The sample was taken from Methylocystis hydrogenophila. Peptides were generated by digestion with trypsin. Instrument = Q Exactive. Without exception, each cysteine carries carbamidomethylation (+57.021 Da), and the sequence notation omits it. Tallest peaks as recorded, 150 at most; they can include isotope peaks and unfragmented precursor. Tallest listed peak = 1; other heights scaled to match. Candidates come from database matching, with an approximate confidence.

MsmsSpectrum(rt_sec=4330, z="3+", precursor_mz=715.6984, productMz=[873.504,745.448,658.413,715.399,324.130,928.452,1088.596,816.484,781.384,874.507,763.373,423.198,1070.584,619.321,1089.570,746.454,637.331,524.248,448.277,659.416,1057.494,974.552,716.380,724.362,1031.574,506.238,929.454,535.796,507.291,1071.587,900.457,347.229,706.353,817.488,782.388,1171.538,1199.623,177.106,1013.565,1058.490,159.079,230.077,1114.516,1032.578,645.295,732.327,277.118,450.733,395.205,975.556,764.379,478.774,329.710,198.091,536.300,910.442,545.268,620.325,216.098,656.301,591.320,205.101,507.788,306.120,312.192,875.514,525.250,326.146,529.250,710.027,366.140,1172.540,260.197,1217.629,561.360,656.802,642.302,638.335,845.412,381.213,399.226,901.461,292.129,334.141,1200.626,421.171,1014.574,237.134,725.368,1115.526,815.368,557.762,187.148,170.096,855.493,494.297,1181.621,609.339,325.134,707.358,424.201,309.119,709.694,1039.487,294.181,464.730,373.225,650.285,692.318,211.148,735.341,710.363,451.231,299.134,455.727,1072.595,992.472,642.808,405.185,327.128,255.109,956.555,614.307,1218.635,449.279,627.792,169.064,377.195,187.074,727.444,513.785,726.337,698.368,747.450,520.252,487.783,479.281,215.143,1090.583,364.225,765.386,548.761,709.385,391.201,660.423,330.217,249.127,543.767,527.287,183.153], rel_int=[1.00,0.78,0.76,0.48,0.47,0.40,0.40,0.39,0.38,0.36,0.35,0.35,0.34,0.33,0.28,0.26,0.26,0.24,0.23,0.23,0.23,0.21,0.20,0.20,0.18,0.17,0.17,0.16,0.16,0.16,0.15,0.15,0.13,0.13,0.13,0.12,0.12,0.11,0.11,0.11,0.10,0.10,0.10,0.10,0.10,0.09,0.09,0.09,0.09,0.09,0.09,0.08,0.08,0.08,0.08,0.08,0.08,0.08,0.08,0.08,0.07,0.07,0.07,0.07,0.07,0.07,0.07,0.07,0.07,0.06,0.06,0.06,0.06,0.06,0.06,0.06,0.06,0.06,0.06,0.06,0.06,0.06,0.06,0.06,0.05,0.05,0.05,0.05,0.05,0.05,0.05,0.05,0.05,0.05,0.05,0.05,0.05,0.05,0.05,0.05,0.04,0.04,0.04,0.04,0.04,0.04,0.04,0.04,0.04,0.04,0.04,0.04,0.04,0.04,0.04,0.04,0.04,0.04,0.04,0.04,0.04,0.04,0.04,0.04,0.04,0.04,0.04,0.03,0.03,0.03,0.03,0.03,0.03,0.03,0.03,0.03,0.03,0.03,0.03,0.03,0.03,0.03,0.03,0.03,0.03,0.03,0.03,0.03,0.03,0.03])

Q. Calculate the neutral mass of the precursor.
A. The neutral mass is 2144.073 Da, from (m/z − 1.00728) × 3.

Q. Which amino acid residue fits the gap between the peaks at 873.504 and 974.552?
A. The difference is 101.048, which corresponds to threonine (T), residue mass 101.048.

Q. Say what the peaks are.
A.
- y9, 873.504
- y7, 745.448
- y6, 658.413
- b3, 324.130
- b9, 928.452
- y12, 1088.596
- y8, 816.484
- b8, 781.384
- y9 13C, 874.507
- b8-H2O, 763.373
- b4, 423.198
- y12-H2O, 1070.584
- b6-H2O, 619.321
- y7 13C, 746.454
- b6, 637.331
- b5, 524.248
- y4, 448.277
- y6 13C, 659.416
- b10, 1057.494
- y10, 974.552
- b7, 724.362
- y11, 1031.574
- b5-H2O, 506.238
- b9 13C, 929.454
- y12-H2O^2, 535.796
- y12-H2O 13C, 1071.587
- a9, 900.457
- y3, 347.229
- b7-H2O, 706.353
- y8 13C, 817.488
- b8 13C, 782.388
- b12, 1171.538
- y13-H2O, 1199.623
- y11-H2O, 1013.565
- b10 13C, 1058.490
- b11, 1114.516
- y11 13C, 1032.578
- int(FE), 277.118
- a4, 395.205
- y10 13C, 975.556
- b8-H2O 13C, 764.379
- y10-H2O^2, 478.774
- y6^2, 329.710
- y12-H2O^2 13C, 536.300
- b9-H2O, 910.442
- b6-H2O 13C, 620.325
- int(GGT), 216.098
- b14-H2O^2, 656.301
- b3-H2O, 306.120
- int(PLT), 312.192
- y9 13C2, 875.514
- b5 13C, 525.250
- b10^2, 529.250
- precursor-NH3^3, 710.027
- b12 13C, 1172.540
- y2, 260.197
- y13, 1217.629
- y5, 561.360
- b14-H2O^2 13C, 656.802
- b6 13C, 638.335
- int(SPLT), 399.226
- a9 13C, 901.461
- int(SGF), 292.129
- int(GFE), 334.141
- y13-H2O 13C, 1200.626
- int(SGFE), 421.171
- y11-H2O 13C, 1014.574
- int(HV), 237.134
- b7 13C, 725.368
- b11 13C, 1115.526
- b11^2, 557.762
- y9-H2O, 855.493
- a6, 609.339
- b3 13C, 325.134
- b7-H2O 13C, 707.358
- b4 13C, 424.201
- precursor-H2O^3, 709.694
- b10-H2O, 1039.487
- int(PLT-H2O), 294.181
- b9^2, 464.730
- y7^2, 373.225
- b16-H2O^2, 735.341
- precursor-NH3^3 13C, 710.363
- b9-H2O^2, 455.727
- y12-H2O 13C2, 1072.595
- b4-H2O, 405.185
- y13 13C, 1218.635
- y4 13C, 449.279
- b13-H2O^2, 627.792
- y10^2, 487.783
- y10-H2O^2 13C, 479.281
- y7-H2O^2, 364.225
- b8-H2O 13C2, 765.386
- b11-H2O^2, 548.761
- y6 13C2, 660.423

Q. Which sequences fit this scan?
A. ADHVTISGFEGGTGASPLTSIK
Estimated confidence: firm, 99%